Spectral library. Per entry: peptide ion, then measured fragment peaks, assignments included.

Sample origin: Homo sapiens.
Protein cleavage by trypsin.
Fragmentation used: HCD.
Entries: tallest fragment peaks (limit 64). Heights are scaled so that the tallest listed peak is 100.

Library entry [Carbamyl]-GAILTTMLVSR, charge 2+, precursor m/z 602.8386
185.1641   5 internal LV-CO, 197.1281   4 internal LT-H2O, 199.1800   3, 205.1845   3
212.1024   4, 213.1593   16 internal LV, 215.1387   3 internal LT, 215.1689   6
233.1790   42, 242.1497   3, 257.1599   38 a3, 262.1501   11 y2
276.2212   79, 280.1645   6, 285.1548   72 b3, 318.2678   4
325.1864   4, 326.1659   3, 327.2451   3, 328.2528   12
339.6815   3, 346.2628   46, 358.2402   4, 361.2186   10 y3
370.2061   6, 389.3049   18, 398.2389   14 b4, 417.2997   43
434.3255   8, 451.7570   4 y8-H2O^2, 474.3022   13 y4, 481.2763   5 b5-H2O
499.2888   4 b5, 503.3932   3, 508.2991   3 y9-H2O^2, 517.3647   6
545.3580   31, 558.3910   9, 561.3667   3, 561.4376   4
563.3607   3, 564.3085   5, 564.3809   22, 581.9540   6
582.3247   5 b6-H2O, 583.8470   3, 584.3733   3, 584.4542   4
605.3411   19 y5, 678.3542   22, 706.3893   37 y6, 713.3635   3 b7-H2O
739.4466   3, 763.3982   3, 765.3848   10, 766.3790   3
771.4141   6, 776.4412   4, 789.4204   3 y7-H2O, 807.4365   100 y7
856.5129   3, 902.5106   12 y8-H2O, 920.5204   87 y8, 1033.6063   5 y9
Reliability: high

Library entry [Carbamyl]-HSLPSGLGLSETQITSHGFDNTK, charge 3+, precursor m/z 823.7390
102.0549   7 imm(E), 110.0714   60 imm(H), 129.1023   13 y1-H2O, 130.0864   8 y1-NH3
147.1129   19 y1, 153.0771   69 a1, 166.8040   7, 173.1284   9 internal SL-CO
179.0485   7, 181.0719   68 b1, 185.0917   9 internal PS, 201.1234   7 internal SL
203.1208   8, 207.0874   13 internal SH-H2O, 225.0984   37 internal SH, 231.1165   7
240.1095   8 a2, 242.1142   12 internal PSG, 248.1607   15 y2, 250.0934   67 b2-H2O
251.0779   20, 268.1042   100 b2, 290.1616   13, 300.1196   7
302.1615   8, 306.1562   7, 316.1689   7, 318.1555   8
320.1721   24, 327.2024   17, 334.1510   14, 335.1823   11
336.1667   66, 338.1821   19, 346.1505   11, 353.1938   16 a3
355.1970   17 internal LPSG, 362.2033   25 y3, 363.1775   74 b3-H2O, 364.1621   32
381.1878   43 b3, 412.2186   9 internal PSGLG, 429.0870   7, 477.2294   9 y4
497.3096   17, 519.3293   7, 525.3029   18 internal PSGLGL, 594.3284   8
624.2996   12 y5, 645.3077   7, 670.3923   9, 681.3201   40 y6
741.3785   8, 792.4008   15 b8, 818.3808   24 y7, 905.4145   30 y8
1006.4589   64 y9, 1045.5110   8, 1083.5730   10, 1085.5647   7
1119.5416   24 y10, 1247.6079   9 y11, 1348.6460   9 y12, 1564.7157   7 y14
Reliability: high